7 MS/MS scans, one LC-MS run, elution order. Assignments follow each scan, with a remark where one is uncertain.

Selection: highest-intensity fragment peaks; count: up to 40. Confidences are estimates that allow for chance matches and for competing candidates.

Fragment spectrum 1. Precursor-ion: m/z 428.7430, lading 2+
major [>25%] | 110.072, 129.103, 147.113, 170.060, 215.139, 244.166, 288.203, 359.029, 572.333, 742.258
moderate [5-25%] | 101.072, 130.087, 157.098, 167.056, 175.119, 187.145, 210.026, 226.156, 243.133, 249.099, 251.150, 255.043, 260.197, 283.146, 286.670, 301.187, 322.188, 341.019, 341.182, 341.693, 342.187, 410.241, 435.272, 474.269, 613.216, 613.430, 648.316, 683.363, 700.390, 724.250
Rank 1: GVQHIFR
Certainty: firm, 99%
Monoisotopic mass: 855.4715 Da
Intensity explained: 33%
Peak identities:
  101.072 Q immonium
  110.072 H immonium
  129.103 a2
  157.098 b2
  175.119 y1
  286.670 y4^2+
  322.188 y2
  342.187 y5-NH3^2+
  435.272 y3
  572.333 y4
  683.363 y5-NH3
  700.390 y5

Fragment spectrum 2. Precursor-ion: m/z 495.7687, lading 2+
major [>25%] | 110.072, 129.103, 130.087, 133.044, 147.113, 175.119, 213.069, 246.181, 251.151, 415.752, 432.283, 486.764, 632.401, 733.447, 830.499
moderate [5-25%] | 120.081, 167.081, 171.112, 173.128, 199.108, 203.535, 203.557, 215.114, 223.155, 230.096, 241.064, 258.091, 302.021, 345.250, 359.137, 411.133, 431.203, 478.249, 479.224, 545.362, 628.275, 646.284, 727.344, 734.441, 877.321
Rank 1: C[+57.0215]PTSLSVVK
Certainty: firm, 99%
Monoisotopic mass: 989.5216 Da
Intensity explained: 70%
Peak identities:
  129.103 y1-H2O
  130.087 y1-NH3
  133.044 a1
  147.113 y1
  171.112 internal PT-CO
  199.108 internal PT
  230.096 a2
  246.181 y2
  258.091 b2
  345.250 y3
  359.137 b3
  415.752 y8^2+
  432.283 y4
  486.764 parent-H2O^2+
  545.362 y5
  628.275 b6-H2O
  632.401 y6
  646.284 b6
  727.344 b7-H2O
  733.447 y7
  830.499 y8

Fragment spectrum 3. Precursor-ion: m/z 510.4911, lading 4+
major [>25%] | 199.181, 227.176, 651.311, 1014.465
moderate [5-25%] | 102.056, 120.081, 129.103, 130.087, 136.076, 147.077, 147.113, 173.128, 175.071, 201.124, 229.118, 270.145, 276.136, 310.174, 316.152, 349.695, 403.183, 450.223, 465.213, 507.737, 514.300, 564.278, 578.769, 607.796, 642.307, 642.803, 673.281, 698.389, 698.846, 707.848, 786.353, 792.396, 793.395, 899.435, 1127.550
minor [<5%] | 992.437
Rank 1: EREEEPLFDIDSEM[+15.9949]RK
Certainty: tentative, 60%
Other possibilities: something else, tentative, 40%
Peak identities:
  102.056 a1
  120.081 F immonium
  129.103 y1-H2O
  130.087 y1-NH3
  147.113 y1
  578.769 y9^2+
  673.281 b5
  786.353 b13-H2O^2+
  992.437 y8-NH3

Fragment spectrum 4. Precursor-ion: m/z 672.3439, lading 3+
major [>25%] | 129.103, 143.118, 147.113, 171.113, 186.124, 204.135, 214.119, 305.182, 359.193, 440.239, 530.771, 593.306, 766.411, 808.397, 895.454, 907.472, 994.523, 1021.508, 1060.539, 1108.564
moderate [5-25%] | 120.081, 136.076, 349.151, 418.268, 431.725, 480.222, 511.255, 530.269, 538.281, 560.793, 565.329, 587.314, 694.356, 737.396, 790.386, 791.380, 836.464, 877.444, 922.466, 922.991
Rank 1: VNEHITNVNVESNFITGK
Certainty: firm, 99%
Monoisotopic mass: 2014.0120 Da
Intensity explained: 67%
Peak identities:
  120.081 F immonium
  129.103 y1-H2O
  147.113 y1
  186.124 a2
  204.135 y2
  214.119 b2
  305.182 y3
  349.151 internal SNF
  418.268 y4
  480.222 b4
  511.255 b9^2+
  560.793 b10^2+
  593.306 b5
  694.356 b6
  766.411 y7
  790.386 b7-H2O
  808.397 b7
  877.444 y8-H2O
  895.454 y8
  907.472 b8
  994.523 y9
  1021.508 b9
  1108.564 y10

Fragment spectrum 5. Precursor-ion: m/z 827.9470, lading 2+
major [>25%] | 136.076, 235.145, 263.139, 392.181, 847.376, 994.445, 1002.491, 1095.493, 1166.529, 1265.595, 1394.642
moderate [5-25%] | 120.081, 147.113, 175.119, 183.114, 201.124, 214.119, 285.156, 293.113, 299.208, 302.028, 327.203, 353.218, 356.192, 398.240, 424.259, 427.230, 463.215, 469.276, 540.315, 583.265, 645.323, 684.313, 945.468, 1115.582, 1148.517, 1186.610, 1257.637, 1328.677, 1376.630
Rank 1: AAALAAALGPAEAGMLEK
Certainty: good, 90%
Monoisotopic mass: 1653.8760 Da
Intensity explained: 22%
Peak identities:
  147.113 y1
  214.119 b3
  299.208 a4
  327.203 b4
  398.240 b5
  469.276 b6
  540.315 b7
  945.468 y9
  1002.491 y10
  1115.582 y11
  1186.610 y12
  1257.637 y13
  1328.677 y14
Looks chimeric with: VYEVATFYTMYNR, charge 2, m/z 828.89; its peaks: y1 175.119, b2 263.139, b3 392.181, y4 583.265, y5 684.313, y6 847.376, y7 994.445, y8 1095.493, y9 1166.529, y10 1265.595, y11 1394.642

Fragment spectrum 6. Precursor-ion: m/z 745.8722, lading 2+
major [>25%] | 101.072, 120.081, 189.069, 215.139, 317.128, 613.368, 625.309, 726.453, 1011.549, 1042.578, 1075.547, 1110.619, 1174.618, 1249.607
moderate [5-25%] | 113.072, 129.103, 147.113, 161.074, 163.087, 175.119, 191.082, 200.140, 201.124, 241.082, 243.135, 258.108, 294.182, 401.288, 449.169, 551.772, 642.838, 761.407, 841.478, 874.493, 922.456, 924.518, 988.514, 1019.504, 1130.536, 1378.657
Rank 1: GMQVSM[+15.9949]DIPDILR
Certainty: firm, 99%
Monoisotopic mass: 1489.7269 Da
Intensity explained: 56%
Peak identities:
  101.072 Q immonium
  161.074 a2
  175.119 y1
  189.069 b2
  317.128 b3
  401.288 y3
  449.169 internal VSM[+15.9949]D
  613.368 y5
  642.838 y11-H2O^2+
  726.453 y6
  841.478 y7
  924.518 y8-CH4SO
  988.514 y8
  1011.549 y9-CH4SO
  1075.547 y9
  1110.619 y10-CH4SO
  1174.618 y10

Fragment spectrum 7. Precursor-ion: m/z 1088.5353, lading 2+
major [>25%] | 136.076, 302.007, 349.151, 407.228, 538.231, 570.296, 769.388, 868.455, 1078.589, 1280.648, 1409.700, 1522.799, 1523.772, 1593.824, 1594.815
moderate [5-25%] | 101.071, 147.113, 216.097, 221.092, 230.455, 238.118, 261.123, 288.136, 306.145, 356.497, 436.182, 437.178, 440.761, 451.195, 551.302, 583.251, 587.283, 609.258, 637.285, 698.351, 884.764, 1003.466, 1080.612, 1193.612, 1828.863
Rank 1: YGQSFALESDPIVAQYPYK
Certainty: firm, 99%
Monoisotopic mass: 2175.0524 Da
Intensity explained: 77%
Peak identities:
  101.071 Q immonium
  136.076 Y immonium
  147.113 y1
  216.097 internal QS
  221.092 b2
  261.123 internal YP
  288.136 internal SFA-H2O
  306.145 internal SFA
  349.151 b3
  407.228 y3
  436.182 b4
  570.296 y4
  583.251 b5
  698.351 y5
  769.388 y6
  868.455 y7
  1078.589 y9
  1193.612 y10
  1280.648 y11
  1409.700 y12
  1522.799 y13
  1593.824 y14
  1594.815 y14 iso1

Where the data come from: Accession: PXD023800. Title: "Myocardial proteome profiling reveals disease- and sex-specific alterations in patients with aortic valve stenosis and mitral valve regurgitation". The biological material was derived from Homo sapiens. Recorded for this sample: run type: pooled QC; method: Q Exactive HF-X, label-free data-dependent acquisition, unfractionated. The peptides come from proteins digested with trypsin. Fragmentation technique: HCD.